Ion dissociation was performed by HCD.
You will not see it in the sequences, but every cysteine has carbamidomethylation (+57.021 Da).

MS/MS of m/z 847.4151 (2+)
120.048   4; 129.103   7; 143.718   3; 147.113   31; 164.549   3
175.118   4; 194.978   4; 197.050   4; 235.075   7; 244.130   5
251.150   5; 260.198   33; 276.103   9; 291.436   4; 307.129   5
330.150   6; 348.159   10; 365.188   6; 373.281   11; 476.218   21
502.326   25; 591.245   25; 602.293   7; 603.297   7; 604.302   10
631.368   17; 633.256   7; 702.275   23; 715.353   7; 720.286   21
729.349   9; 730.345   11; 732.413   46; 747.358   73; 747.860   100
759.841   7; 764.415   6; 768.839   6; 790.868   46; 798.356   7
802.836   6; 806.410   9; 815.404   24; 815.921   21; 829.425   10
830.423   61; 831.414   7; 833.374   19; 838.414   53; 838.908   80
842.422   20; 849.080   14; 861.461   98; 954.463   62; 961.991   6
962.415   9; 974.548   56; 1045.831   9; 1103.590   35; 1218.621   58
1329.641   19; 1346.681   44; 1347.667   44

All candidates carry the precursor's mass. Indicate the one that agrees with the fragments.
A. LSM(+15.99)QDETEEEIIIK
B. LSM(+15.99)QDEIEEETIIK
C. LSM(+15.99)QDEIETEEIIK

LSM(+15.99)QDEIETEEIIK, listed as C. Matching b and y ions: 13 for A, 17 for B and 19 for C.

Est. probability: 99%
Fragment matches: 129.103: y1-H2O, 147.113: y1, 235.075: int(SM(+15.99)), 260.198: y2, 276.103: int(M(+15.99)Q), 330.150: b3-H2O, 348.159: b3, 373.281: y3, 476.218: b4, 502.326: y4, 591.245: b5, 631.368: y5, 702.275: b6-H2O, 720.286: b6, 732.413: y6, 747.358: y12(2+), 747.860: y12(2+)+i, 790.868: y13(2+), 833.374: b7, 838.414: precursor-H2O(2+), 838.908: precursor-NH3(2+), 861.461: y7, 962.415: b8, 974.548: y8, 1103.590: y9, 1218.621: y10, 1329.641: y11-NH3, 1346.681: y11